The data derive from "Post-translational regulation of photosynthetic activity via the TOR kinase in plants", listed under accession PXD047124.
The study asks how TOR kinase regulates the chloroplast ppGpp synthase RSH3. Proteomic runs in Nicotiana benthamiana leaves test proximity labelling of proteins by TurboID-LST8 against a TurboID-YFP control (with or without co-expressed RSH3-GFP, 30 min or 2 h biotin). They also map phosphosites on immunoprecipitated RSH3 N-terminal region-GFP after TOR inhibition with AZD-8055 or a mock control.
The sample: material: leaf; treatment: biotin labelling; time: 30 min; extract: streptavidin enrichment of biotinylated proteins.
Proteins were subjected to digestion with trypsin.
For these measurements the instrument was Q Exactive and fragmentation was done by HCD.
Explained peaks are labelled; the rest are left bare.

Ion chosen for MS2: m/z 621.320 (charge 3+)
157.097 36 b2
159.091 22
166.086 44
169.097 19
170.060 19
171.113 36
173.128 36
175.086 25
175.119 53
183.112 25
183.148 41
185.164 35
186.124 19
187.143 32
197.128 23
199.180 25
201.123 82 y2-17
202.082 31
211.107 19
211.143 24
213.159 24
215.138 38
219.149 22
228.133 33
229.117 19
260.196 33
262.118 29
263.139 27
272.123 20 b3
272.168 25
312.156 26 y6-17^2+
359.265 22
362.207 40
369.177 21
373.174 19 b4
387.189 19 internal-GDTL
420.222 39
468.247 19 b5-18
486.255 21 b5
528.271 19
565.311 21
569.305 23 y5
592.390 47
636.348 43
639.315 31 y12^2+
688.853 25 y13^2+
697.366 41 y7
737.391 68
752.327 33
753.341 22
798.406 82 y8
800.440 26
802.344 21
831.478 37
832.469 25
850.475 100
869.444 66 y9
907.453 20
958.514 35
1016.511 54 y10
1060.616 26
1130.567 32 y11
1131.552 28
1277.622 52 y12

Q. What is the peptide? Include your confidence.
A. VGDTLVFNFATGAHDVAK
How sure: 99%

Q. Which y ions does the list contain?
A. y5, y7, y8, y9, y10, y11, y12 and y13.

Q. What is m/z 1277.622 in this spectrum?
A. m/z 1277.622 is labelled y12, which refers to the last 12 residues (FNFATGAHDVAK), charge 1+.

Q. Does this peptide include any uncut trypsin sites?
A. None.